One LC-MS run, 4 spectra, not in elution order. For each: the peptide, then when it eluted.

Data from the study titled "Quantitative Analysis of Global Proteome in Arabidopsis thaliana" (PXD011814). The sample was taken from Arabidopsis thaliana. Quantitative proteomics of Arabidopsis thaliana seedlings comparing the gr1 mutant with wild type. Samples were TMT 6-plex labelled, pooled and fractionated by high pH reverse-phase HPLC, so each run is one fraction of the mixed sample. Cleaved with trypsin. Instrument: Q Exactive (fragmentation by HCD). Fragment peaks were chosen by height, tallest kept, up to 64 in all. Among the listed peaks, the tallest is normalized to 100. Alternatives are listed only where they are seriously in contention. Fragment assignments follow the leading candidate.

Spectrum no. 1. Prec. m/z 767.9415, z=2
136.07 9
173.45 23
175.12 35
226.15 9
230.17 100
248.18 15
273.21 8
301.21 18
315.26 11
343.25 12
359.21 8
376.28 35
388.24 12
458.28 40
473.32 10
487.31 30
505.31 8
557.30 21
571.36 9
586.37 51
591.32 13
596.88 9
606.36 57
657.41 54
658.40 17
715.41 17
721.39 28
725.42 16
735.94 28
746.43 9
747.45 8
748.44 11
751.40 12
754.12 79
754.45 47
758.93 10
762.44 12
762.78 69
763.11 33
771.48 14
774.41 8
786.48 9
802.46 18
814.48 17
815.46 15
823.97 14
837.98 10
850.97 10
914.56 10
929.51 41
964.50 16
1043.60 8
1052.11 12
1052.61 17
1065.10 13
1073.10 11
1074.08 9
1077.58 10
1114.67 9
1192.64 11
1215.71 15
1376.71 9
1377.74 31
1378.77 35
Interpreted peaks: 230.17 -> cleaved tag, 315.26 -> a1, 343.25 -> b1, 376.28 -> y1, 458.28 -> b2, 487.31 -> y2-H2O, 505.31 -> y2, 571.36 -> b3, 606.36 -> y3, 658.40 -> b4, 715.41 -> b5, 721.39 -> y4, 758.93 -> precursor-H2O 2+, 786.48 -> a6, 802.46 -> y5-H2O, 814.48 -> b6, 929.51 -> b7, 964.50 -> y7, 1077.58 -> y8, 1192.64 -> y9
Call: [TMT6plex]-IDISGVN[Deamidated]TEK[TMT6plex]
Certainty: 99%
RT (min): 24.2

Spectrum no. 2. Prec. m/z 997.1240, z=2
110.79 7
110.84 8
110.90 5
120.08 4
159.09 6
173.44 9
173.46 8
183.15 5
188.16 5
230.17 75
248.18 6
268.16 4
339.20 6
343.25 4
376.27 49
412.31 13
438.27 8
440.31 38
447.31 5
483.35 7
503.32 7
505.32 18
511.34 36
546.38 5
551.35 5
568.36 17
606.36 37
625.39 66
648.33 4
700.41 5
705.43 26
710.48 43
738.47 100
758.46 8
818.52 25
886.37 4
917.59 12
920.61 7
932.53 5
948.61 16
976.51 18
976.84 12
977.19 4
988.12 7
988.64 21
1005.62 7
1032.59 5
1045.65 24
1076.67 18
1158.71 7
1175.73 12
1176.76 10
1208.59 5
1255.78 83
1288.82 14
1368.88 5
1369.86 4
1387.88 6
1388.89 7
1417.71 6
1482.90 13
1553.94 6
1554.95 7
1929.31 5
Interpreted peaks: 230.17 -> cleaved tag, 268.16 -> int. GLP, 339.20 -> int. PIGA, 376.27 -> y1, 412.31 -> a2, 438.27 -> int. PIGAV, 440.31 -> b2, 483.35 -> a3, 505.32 -> y2, 511.34 -> b3, 551.35 -> int. PIGAVL, 568.36 -> b4, 606.36 -> y3, 625.39 -> b5, 705.43 -> y4, 710.48 -> a6, 738.47 -> b6, 818.52 -> y5, 917.59 -> y6, 948.61 -> b8, 988.12 -> precursor-H2O 2+, 1005.62 -> b9, 1045.65 -> y8, 1076.67 -> b10, 1175.73 -> b11, 1255.78 -> y10, 1288.82 -> b12, 1368.88 -> y11, 1387.88 -> b13, 1388.89 -> b13 isotope, 1482.90 -> y13, 1553.94 -> y14, 1554.95 -> y14 isotope
Call: [TMT6plex]-PLAGGLPIGAVLVTEK[TMT6plex]
Certainty: 99%
RT (min): 34.3

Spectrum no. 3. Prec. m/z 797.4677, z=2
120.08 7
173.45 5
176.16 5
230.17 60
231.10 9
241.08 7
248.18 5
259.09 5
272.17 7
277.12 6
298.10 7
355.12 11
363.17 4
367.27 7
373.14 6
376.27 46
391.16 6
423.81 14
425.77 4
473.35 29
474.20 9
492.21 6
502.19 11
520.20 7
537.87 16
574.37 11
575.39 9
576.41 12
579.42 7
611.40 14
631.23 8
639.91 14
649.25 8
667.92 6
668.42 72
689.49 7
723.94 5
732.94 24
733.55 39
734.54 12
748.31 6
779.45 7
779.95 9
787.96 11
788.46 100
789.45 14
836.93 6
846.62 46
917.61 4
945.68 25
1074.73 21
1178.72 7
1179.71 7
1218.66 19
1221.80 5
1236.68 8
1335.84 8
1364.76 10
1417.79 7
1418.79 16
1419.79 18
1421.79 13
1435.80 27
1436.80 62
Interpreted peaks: 120.08 -> F immonium, 230.17 -> cleaved tag, 231.10 -> a2, 241.08 -> b2-H2O, 259.09 -> b2, 277.12 -> int. FE, 298.10 -> b3-H2O, 355.12 -> b4-H2O, 373.14 -> b4, 376.27 -> y1, 391.16 -> int. EGGF, 492.21 -> a5, 502.19 -> b5-H2O, 520.20 -> b5, 537.87 -> y5 2+, 611.40 -> y6 2+, 631.23 -> b6-H2O, 639.91 -> y7 2+, 649.25 -> b6, 668.42 -> y8 2+, 723.94 -> y9-H2O 2+, 732.94 -> y9 2+, 748.31 -> b7, 788.46 -> precursor-H2O 2+, 846.62 -> y3, 945.68 -> y4, 1074.73 -> y5, 1218.66 -> b9, 1221.80 -> y6, 1335.84 -> y8
Call: EEGGFEVIK[TMT6plex]K[TMT6plex]
Certainty: 99%
RT (min): 20.8

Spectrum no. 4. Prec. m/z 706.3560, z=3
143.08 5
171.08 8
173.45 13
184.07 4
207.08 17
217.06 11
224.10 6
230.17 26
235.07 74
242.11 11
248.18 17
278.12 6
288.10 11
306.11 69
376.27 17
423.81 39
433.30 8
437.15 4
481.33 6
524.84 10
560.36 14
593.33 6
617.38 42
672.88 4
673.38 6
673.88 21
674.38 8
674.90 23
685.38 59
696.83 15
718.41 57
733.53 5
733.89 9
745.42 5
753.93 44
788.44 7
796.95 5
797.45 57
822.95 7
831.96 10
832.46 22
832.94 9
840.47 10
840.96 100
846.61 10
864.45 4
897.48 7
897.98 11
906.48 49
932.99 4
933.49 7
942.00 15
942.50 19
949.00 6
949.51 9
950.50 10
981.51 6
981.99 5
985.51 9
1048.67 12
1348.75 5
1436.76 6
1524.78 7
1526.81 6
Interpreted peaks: 171.08 -> b2-CH4SO, 207.08 -> a2, 217.06 -> b2-H2O, 230.17 -> cleaved tag, 235.07 -> b2, 242.11 -> b3-CH4SO, 278.12 -> a3, 288.10 -> b3-H2O, 306.11 -> b3, 376.27 -> y1, 423.81 -> y3 2+, 437.15 -> b4, 481.33 -> y4 2+, 524.84 -> y5 2+, 560.36 -> y6 2+, 617.38 -> y7 2+, 674.90 -> y8 2+, 718.41 -> y9 2+, 733.53 -> y2, 745.42 -> y10-NH3 2+, 753.93 -> y10 2+, 788.44 -> y11-H2O 2+, 797.45 -> y11 2+, 831.96 -> y12-H2O 2+, 840.96 -> y12 2+, 846.61 -> y3, 897.48 -> y13-H2O 2+, 897.98 -> y13-H2O 2+ isotope, 906.48 -> y13 2+, 932.99 -> y14-H2O 2+, 933.49 -> y14-NH3 2+, 942.00 -> y14 2+, 942.50 -> y14 2+ isotope, 985.51 -> y15 2+, 1048.67 -> y5
Call: M[Oxidation]SAMSSASDNASDLK[TMT6plex]K[TMT6plex]
Certainty: 99%
RT (min): 16.8